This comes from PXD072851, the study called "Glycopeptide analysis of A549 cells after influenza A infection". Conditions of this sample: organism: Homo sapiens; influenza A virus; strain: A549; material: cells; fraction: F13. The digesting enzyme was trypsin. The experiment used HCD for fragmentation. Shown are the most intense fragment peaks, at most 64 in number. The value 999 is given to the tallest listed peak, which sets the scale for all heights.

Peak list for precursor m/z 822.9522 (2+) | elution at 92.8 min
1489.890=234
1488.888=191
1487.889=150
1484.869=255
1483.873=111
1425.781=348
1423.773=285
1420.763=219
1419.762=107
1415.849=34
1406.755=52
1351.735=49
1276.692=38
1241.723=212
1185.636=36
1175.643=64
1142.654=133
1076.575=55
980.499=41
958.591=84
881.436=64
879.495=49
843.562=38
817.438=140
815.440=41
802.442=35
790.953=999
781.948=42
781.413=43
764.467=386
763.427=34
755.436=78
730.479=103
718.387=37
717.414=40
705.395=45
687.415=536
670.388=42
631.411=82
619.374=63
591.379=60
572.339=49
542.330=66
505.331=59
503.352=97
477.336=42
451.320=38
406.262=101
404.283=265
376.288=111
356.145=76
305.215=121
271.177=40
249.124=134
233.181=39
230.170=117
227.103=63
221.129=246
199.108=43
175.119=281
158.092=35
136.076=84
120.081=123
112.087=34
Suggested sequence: [+304.2071]-TVNM[+15.9949]DYLSLLR [0.99]
Calculated mass: 1643.8877 Da; Error: +1.3 ppm; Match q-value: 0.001
Fragment ions:
* 112.09 = immonium R-NH3
* 136.08 = immonium Y
* 158.09 = y1-NH3+
* 175.12 = y1+
* 271.18 = y2-NH3+
* 305.22 = intact tag
* 406.26 = b1+
* 477.34 = a2+
* 505.33 = b2+
* 591.38 = a3+
* 619.37 = b3+
* 764.47 = y6+
* 790.95 = prec-CH4SO++
* 817.44 = b5-CH4SO+
* 879.50 = y7+
* 881.44 = b5+
* 980.50 = b6-CH4SO+
* 1076.58 = y9-CH4SO+
* 1175.64 = y10-CH4SO+
Probably co-isolated: [+304.2071]-VVGAVIDQGLITR, 2+, precursor 823.00. Ions: b2+ 503.35, b4+ 631.41, y6+ 687.42, b5+ 730.48, y7+ 802.44, b6+ 843.56, b7+ 958.59, y11+ 1142.65, y12+ 1241.72